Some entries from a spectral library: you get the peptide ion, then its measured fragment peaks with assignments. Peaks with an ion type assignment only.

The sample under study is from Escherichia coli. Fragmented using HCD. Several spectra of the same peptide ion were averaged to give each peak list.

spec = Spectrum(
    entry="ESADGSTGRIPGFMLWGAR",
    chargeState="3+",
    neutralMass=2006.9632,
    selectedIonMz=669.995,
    mz=np.array([155.082, 159.093, 175.120, 187.072, 189.088, 199.072, 211.145, 217.083, 244.094, 270.109, 303.180, 385.137, 489.259, 517.769, 602.344, 680.872, 731.397, 733.384, 774.912, 794.419, 803.424, 843.362, 851.930, 860.938, 880.453, 896.456, 937.476, 939.972, 956.450, 1034.530, 1110.527, 1147.613, 1257.595]),
    I=np.array([8, 9, 17, 7, 15, 24, 8, 12, 8, 13, 14, 10, 37, 8, 27, 26, 42, 20, 32, 8, 100, 13, 7, 61, 10, 44, 16, 12, 9, 45, 8, 7, 7]),
    ion=["internal PG", "imm. W", "y1", "internal AD", "a2", "b2-H2O", "internal IP", "b2", "internal ADG", "b3-H2O", "y3", "b4-H2O", "y4", "y9 2+", "y5", "y12 2+", "y13 2+", "y6", "y14 2+", "y15-H2O 2+", "y15 2+", "b9-H2O", "y16-H2O 2+", "y16 2+", "y7", "y17 2+", "y8", "y18 2+", "b10-H2O", "y9", "b12-H2O", "y10", "b13-H2O"]
)
Confidence: 99%

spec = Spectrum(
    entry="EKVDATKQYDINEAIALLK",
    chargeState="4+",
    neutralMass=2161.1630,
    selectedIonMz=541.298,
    mz=np.array([200.140, 201.124, 226.083, 228.135, 229.119, 240.135, 242.187, 244.094, 256.167, 258.146, 260.198, 279.206, 339.204, 357.216, 369.252, 373.282, 385.210, 444.320, 454.232, 472.242, 525.269, 532.281, 535.253, 557.405, 580.785, 589.790, 626.318, 628.441, 637.324, 644.330, 646.332, 694.347, 694.844, 703.354, 757.486, 759.363, 767.875, 772.418, 854.508, 871.530, 1178.567]),
    I=np.array([20, 16, 12, 11, 10, 52, 9, 16, 19, 11, 52, 7, 14, 20, 13, 29, 8, 100, 14, 9, 14, 7, 9, 82, 40, 72, 11, 55, 9, 9, 12, 7, 8, 16, 28, 9, 8, 12, 23, 21, 9]),
    ion=["internal IN-CO", "internal DI-CO", "internal NE-H2O", "internal IN", "internal DI", "b2-H2O", "y2-H2O", "internal NE", "internal AIA", "b2", "y2", "y5 2+", "b3-H2O", "b3", "internal AIAL", "y3", "internal EAIA", "y4", "b4-H2O", "b4", "b5-H2O", "b9 2+", "internal KQYD", "y5", "b10-H2O 2+", "b10 2+", "b6-H2O", "y6", "b11-H2O 2+", "b6", "b11 2+", "b12-H2O 2+", "b12-NH3 2+", "b12 2+", "y7", "b13-NH3 2+", "b13 2+", "b7", "y8-NH3", "y8", "b10"]
)
Confidence: 99%